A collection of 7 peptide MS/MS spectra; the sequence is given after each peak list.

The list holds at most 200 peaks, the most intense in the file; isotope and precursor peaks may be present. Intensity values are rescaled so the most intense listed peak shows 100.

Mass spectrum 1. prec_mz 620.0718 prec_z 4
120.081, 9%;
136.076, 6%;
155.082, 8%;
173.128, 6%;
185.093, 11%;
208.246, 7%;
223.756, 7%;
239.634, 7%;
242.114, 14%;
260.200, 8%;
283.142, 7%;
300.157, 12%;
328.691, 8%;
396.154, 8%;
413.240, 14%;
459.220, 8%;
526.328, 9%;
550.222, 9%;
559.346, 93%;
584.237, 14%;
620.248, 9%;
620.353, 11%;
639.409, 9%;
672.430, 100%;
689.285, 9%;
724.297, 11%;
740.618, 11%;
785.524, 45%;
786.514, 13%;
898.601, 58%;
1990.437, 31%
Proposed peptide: ASTAQDDATGDGTTSTVLLIGELLK
Assignment confidence: good
Modifications: none | Elemental formula: C104H177N27O42 | Theoretical neutral mass: 2476.2544 Da | Backbone bonds with an ion: 7 of 24 | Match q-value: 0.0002
Identified fragments:
242.11  b3-H2O
260.20  y2
300.16  IGE internal
413.24  LIGE internal
459.22  b5
559.35  y5
672.43  y6
689.29  b7
785.52  y7
898.60  y8

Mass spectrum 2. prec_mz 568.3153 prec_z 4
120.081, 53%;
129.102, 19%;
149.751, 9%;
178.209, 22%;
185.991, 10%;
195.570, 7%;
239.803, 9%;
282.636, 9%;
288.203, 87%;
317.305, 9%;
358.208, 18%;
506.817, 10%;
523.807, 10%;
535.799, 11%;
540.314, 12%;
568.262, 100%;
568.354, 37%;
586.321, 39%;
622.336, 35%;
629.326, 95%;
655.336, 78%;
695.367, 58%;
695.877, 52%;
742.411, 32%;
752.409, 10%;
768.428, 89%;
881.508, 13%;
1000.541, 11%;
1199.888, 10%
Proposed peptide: DIKPSNILFATAEKLPEDIR
Assignment confidence: good
Modifications: none | Elemental formula: C102H168N26O32 | Theoretical neutral mass: 2269.2318 Da | Backbone bonds with an ion: 8 of 19 | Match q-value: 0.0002 | Source protein: Ribosomal protein S6 kinase (LOC113497899, A0A7E5VZH6)
Identified fragments:
120.08  immonium F
288.20  y2
535.80  y9^2
586.32  y10^2
629.33  y5
655.34  b6
695.37  y12^2
742.41  y6
768.43  b7
881.51  b8

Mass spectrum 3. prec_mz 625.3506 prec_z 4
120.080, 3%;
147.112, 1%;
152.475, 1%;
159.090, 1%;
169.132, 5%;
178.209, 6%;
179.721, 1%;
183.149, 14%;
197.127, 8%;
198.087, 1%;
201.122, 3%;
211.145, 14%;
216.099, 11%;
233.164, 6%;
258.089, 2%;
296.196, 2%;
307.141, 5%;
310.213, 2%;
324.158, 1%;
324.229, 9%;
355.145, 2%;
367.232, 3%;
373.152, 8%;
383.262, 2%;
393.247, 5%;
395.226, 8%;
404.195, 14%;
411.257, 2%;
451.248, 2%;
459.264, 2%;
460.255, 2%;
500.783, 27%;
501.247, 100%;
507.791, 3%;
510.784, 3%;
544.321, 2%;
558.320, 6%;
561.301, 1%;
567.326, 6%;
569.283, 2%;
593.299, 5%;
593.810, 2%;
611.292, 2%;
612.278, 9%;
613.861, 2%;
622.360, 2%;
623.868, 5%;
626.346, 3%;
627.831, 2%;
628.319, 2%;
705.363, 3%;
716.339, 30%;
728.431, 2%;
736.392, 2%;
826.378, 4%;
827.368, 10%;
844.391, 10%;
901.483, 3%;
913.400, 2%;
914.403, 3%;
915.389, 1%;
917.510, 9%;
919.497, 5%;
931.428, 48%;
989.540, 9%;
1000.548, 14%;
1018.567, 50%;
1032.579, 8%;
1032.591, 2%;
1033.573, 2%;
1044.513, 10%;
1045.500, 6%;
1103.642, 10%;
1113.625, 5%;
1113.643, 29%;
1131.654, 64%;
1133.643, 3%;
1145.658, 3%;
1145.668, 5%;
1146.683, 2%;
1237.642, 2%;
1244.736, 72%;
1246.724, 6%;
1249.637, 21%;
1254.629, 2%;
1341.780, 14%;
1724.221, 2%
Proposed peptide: VPVIGGHSGITIIPLLSQSQPPC[+57.0215]K
Assignment confidence: firm
Modifications: carbamidomethylation on C23 | Elemental formula: C112H188N30O32S | Theoretical neutral mass: 2497.3727 Da | Backbone bonds with an ion: 15 of 23 | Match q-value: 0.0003 | Source protein: Malate dehydrogenase (LOC113495992, A0A7E5VRR1)
Identified fragments:
147.11  y1
169.13  a2
183.15  IP-CO internal
197.13  b2
198.09  SQ-H2O internal
201.12  LS internal
211.15  IP internal
216.10  SQ internal
258.09  PC[+57.0215] internal
296.20  b3
307.14  y2
310.21  PVI internal
324.23  IIP internal
355.15  PPC[+57.0215] internal
367.23  PVIG internal
404.20  y3
411.26  PLLS internal
459.26  b10^2
500.78  b11-H2O^2
501.25  y4
612.28  y5-NH3
613.86  b13-H2O^2
626.35  PLLSQS internal
627.83  y11^2
716.34  y6
826.38  y7-H2O
827.37  y7-NH3
844.39  y7
913.40  y8-H2O
914.40  y8-NH3
917.51  b10
931.43  y8
1000.55  b11-H2O
1018.57  b11
1044.51  y9
1113.64  b12-H2O
1131.65  b12
1237.64  y11-NH3
1244.74  b13
1254.63  y11
1341.78  b14

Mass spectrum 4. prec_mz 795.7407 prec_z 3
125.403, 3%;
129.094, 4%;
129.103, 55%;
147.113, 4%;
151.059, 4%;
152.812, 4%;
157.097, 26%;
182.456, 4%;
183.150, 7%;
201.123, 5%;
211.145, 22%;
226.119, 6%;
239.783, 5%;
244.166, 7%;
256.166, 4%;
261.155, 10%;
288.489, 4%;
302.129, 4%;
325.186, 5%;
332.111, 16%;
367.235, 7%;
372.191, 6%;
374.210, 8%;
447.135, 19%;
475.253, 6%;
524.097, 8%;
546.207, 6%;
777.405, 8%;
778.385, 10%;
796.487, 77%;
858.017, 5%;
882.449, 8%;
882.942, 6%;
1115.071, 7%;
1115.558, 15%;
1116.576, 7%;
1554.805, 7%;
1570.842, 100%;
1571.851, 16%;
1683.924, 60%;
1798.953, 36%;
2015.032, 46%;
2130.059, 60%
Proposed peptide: GVVDSEDLPLNISREMLQQNK
Assignment confidence: good
Modifications: none | Elemental formula: C100H169N29O36S | Theoretical neutral mass: 2384.2006 Da | Backbone bonds with an ion: 8 of 20 | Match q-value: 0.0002
Identified fragments:
129.10  a2
147.11  y1
157.10  b2
183.15  LP-CO internal
201.12  IS internal
211.15  LP internal
256.17  b3
261.16  y2
325.19  PLN internal
332.11  DSE internal
372.19  y3-NH3
447.14  DSED internal
777.41  y13-NH3^2
1115.07  y19^2
1115.56  y9-H2O
1570.84  y13
1571.85  y13 isotope
1683.92  y14
1798.95  y15
2015.03  y17
2130.06  y18

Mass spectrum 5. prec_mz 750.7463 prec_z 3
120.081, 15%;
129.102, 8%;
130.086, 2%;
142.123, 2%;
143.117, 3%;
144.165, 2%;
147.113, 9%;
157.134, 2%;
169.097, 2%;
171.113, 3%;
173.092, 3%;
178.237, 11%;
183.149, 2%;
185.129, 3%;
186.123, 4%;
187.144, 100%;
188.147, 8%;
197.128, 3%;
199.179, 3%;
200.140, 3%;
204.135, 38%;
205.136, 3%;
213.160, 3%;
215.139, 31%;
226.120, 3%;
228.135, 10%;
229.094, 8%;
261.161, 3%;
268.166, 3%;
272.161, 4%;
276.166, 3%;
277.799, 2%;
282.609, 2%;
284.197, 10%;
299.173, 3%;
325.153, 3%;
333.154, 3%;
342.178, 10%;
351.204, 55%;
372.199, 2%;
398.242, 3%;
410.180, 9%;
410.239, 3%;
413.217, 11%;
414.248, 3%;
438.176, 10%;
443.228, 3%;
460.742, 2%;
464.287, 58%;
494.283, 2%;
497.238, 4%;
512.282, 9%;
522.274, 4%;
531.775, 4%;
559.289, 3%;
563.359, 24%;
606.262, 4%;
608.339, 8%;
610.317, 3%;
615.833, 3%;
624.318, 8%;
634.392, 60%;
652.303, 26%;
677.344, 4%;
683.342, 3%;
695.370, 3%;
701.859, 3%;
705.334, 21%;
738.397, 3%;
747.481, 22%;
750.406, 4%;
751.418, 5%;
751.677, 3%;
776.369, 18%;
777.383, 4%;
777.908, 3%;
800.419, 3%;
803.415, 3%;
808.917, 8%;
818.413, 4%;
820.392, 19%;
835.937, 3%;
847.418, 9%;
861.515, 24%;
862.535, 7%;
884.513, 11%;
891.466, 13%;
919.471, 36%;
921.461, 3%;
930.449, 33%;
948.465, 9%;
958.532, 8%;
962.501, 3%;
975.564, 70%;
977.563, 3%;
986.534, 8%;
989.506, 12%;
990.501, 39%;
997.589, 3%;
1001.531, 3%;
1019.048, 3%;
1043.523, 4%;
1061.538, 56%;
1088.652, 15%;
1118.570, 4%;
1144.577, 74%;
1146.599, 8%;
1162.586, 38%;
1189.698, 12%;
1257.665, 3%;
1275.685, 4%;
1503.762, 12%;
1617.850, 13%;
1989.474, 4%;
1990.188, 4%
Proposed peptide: TLGENHPAVAATLNNLAVLFGK
Assignment confidence: firm
Modifications: none | Elemental formula: C101H164N28O30 | Theoretical neutral mass: 2249.2168 Da | Backbone bonds with an ion: 17 of 21 | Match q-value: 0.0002 | Source protein: Kinesin light chain (LOC113503845, A0A7E5WLX2)
Identified fragments:
120.08  immonium F
129.10  y1-H2O
130.09  y1-NH3
143.12  LG-CO internal
147.11  y1
157.13  LA-CO internal
169.10  PA internal
171.11  LG internal
173.09  AT internal
185.13  LA internal
186.12  y2-H2O
187.14  a2
188.15  a2 isotope
197.13  b2-H2O
200.14  LN-CO internal
204.14  y2
205.14  y2 isotope
213.16  VL internal
215.14  b2
228.14  LN internal
229.09  NN internal
261.16  LF internal
268.17  PAV internal
272.16  b3
284.20  LAV internal
299.17  NLA internal
342.18  LNN internal
351.20  y3
398.24  NLAV internal
410.24  PAVAA internal
413.22  NNLA internal
438.18  GENH internal
443.23  TLNN internal
464.29  y4
497.24  b5-H2O
522.27  b11-H2O^2
563.36  y5
634.39  y6
652.30  b6
747.48  y7
800.42  b16-NH3^2
808.92  b16^2
820.39  b8
835.94  b17-NH3^2
861.52  y8
891.47  a9
919.47  b9
958.53  y9-NH3
962.50  a10
975.56  y9
990.50  b10
1043.52  b11-H2O
1061.54  b11
1088.65  y10
1144.58  b12-H2O
1162.59  b12
1189.70  y11
1257.67  b13-H2O
1503.76  b15

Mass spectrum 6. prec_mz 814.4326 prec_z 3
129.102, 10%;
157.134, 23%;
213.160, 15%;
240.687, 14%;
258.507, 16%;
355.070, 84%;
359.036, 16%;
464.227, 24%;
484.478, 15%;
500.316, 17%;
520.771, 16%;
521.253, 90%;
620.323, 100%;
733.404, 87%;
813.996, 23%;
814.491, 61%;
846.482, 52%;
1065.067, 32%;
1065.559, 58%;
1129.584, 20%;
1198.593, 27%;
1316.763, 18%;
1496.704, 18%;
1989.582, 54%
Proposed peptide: ALQDAEVQRADIGEVLLVGGMTR
Assignment confidence: good
Modifications: none | Elemental formula: C103H177N31O35S | Theoretical neutral mass: 2440.2744 Da | Backbone bonds with an ion: 6 of 22 | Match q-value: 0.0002 | Source protein: Heat shock 70 kDa protein cognate 5 (LOC113505692, A0A7E5WTY1)
Identified fragments:
157.13  a2
213.16  VL internal
464.23  y4
521.25  y5
620.32  y6
733.40  y7
846.48  y8
1065.07  y20^2
1065.56  y20^2 isotope

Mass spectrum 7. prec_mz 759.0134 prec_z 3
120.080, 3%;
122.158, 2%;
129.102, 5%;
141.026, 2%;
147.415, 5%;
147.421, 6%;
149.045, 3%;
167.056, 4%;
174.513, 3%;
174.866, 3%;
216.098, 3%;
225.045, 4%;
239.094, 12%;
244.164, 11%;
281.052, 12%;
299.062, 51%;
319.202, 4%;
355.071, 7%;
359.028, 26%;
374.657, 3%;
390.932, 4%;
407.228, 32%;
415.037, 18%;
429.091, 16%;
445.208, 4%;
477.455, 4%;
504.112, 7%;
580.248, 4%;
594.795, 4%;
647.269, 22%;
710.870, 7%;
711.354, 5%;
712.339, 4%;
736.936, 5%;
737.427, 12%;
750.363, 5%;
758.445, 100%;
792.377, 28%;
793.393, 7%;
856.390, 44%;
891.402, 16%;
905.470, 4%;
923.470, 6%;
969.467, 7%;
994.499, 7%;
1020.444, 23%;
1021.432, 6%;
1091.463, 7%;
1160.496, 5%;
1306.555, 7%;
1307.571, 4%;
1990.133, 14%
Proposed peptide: KEMEEPFEASQIGSSAM[+15.9949]PYK
Assignment confidence: good
Modifications: oxidation on M17 | Elemental formula: C98H151N23O35S2 | Theoretical neutral mass: 2274.0184 Da | Backbone bonds with an ion: 8 of 19 | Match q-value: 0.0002
Identified fragments:
120.08  immonium F
129.10  y1-H2O
407.23  y3
445.21  PFEA internal
647.27  b5
712.34  y6
856.39  y8
891.40  b7
905.47  y9-CH4SO
969.47  y9
1020.44  b8
1091.46  b9
1160.50  b10-H2O
1306.56  b11

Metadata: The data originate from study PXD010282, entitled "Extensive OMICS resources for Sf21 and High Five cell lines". Species in the dataset: Spodoptera frugiperda and Trichoplusia ni. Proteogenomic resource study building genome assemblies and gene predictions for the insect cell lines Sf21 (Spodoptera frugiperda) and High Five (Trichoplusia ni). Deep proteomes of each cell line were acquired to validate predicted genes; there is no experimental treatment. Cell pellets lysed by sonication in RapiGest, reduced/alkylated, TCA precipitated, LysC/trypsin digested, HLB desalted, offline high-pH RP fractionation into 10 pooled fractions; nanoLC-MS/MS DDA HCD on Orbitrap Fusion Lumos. The digest was prepared with trypsin. Peaks come from MaxQuant's processed lists, in which most multiply charged fragments are given as 1+.